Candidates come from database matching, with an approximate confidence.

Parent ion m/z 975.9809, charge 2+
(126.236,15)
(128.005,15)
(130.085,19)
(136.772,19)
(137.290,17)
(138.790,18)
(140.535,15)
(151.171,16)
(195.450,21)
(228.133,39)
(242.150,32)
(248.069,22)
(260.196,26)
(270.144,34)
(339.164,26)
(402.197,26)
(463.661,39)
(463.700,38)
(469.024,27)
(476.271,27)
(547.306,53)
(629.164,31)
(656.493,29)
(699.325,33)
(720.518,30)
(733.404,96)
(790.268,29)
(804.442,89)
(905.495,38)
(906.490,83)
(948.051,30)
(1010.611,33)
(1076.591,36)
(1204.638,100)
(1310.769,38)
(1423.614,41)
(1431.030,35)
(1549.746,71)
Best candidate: SSINTDEEVATASVASEIK, probability 90%
Modifications: none; Elemental formula: C80H135N21O35; Calculated monoisotopic mass: 1949.9429 Da; Mass error: +2.2 ppm; Matched intensity: 45%; Bonds covered: 8 of 18; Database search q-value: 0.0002; Neutral mass: 1949.947 Da; Residues the ladder does not order: S1-N4, T5-E7, E8-A10, S13-V14, S16-E17, I18-K19
Matched peaks:
(126.236,15) n/a
(128.005,15) n/a
(130.085,19) y1-NH3
(136.772,19) n/a
(137.290,17) n/a
(138.790,18) n/a
(140.535,15) n/a
(151.171,16) n/a
(195.450,21) n/a
(228.133,39) int. IN
(242.150,32) n/a
(248.069,22) n/a
(260.196,26) y2
(270.144,34) b3-H2O
(339.164,26) n/a
(402.197,26) b4
(463.661,39) n/a
(463.700,38) n/a
(469.024,27) n/a
(476.271,27) y4
(547.306,53) y5
(629.164,31) n/a
(656.493,29) n/a
(699.325,33) n/a
(720.518,30) n/a
(733.404,96) y7
(790.268,29) n/a
(804.442,89) y8
(905.495,38) y9
(906.490,83) n/a
(948.051,30) n/a
(1010.611,33) n/a
(1076.591,36) n/a
(1204.638,100) y12
(1310.769,38) n/a
(1423.614,41) n/a
(1431.030,35) n/a
(1549.746,71) y15

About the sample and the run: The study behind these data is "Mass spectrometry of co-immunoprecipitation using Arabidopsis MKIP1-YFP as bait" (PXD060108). Sampled organism(s): Arabidopsis thaliana. Sample conditions: strain: Col-0; extract: anti-YFP co-immunoprecipitate. The sample was digested using trypsin. Acquisition was done on Q Exactive. Fragment m/z values are singly charged equivalents where a charge could be assigned, and as recorded otherwise.